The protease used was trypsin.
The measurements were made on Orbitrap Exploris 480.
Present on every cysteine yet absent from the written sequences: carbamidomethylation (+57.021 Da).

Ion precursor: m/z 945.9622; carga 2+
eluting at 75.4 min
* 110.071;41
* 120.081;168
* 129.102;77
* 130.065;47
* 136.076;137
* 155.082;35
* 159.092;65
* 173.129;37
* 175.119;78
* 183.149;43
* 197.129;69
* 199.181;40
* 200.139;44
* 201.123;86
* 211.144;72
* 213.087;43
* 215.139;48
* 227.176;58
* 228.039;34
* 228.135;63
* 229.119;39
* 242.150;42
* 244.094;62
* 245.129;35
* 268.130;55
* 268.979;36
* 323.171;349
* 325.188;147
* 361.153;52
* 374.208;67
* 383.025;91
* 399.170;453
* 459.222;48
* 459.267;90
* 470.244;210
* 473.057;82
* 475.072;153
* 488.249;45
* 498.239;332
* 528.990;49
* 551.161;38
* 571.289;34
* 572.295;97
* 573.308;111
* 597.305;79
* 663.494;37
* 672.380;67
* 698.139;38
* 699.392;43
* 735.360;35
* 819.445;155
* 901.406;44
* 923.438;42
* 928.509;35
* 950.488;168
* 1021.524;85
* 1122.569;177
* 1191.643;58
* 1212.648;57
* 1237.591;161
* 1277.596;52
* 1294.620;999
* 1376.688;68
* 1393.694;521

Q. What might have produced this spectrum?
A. (-17.03)-QGVMVVGDTAMFVNGLNR
Estimated probability: 99%

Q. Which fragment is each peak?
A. 120.081 is immonium F, 175.119 is y1, 200.139 is int. LN-CO, 228.135 is int. LN, 268.130 is b3, 399.170 is b4, 459.267 is y4, 470.244 is a5, 498.239 is b5, 573.308 is y5, 597.305 is b6, 672.380 is y6, 819.445 is y7, 923.438 is b10-H2O, 950.488 is y8, 1021.524 is y9, 1122.569 is y10, 1237.591 is y11, 1277.596 is y12-NH3, 1294.620 is y12, 1393.694 is y13

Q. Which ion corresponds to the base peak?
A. The peak at m/z 1294.620 belongs to y12, i.e. the last 12 residues (GDTAMFVNGLNR), charge 1+.